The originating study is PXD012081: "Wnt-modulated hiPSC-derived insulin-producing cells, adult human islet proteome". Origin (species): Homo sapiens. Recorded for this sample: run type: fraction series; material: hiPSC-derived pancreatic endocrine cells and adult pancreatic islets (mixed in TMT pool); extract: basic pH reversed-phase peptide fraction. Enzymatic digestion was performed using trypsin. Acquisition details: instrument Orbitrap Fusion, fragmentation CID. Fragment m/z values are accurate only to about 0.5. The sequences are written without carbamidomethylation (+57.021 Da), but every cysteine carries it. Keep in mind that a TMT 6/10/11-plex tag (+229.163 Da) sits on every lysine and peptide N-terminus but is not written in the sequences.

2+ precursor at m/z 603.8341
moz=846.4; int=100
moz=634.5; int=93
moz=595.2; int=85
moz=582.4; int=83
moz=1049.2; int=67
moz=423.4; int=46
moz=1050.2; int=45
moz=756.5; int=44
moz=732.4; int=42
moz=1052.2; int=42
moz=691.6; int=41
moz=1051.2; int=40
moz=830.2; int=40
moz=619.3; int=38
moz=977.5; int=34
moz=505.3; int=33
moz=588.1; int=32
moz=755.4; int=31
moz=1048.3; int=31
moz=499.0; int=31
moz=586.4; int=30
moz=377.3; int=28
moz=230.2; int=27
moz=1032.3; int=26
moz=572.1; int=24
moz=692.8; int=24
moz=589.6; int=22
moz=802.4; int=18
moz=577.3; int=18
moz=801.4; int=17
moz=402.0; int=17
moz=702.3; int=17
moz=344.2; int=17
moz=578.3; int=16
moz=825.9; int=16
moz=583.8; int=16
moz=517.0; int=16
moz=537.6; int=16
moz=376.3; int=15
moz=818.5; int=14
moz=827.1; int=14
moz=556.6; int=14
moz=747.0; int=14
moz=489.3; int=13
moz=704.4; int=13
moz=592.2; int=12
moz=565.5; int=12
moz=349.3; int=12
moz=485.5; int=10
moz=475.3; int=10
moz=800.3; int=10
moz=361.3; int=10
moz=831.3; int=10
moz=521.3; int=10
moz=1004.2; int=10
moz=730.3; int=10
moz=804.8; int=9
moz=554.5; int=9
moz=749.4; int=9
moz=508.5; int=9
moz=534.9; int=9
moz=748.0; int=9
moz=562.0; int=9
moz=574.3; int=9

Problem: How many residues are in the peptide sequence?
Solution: 7 residues.

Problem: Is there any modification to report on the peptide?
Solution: No.

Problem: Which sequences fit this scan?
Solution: FQNLNWR (confident, 99%)

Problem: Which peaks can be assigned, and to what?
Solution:
- 344.2: y2-NH3+
- 349.3: a1+
- 361.3: y2+
- 377.3: b1+
- 475.3: y3+
- 505.3: b2+
- 588.1: y4+
- 595.2: p-H2O++
- 619.3: b3+
- 702.3: y5+
- 732.4: b4+
- 830.2: y6+
- 831.3: y6+ iso1
- 846.4: b5+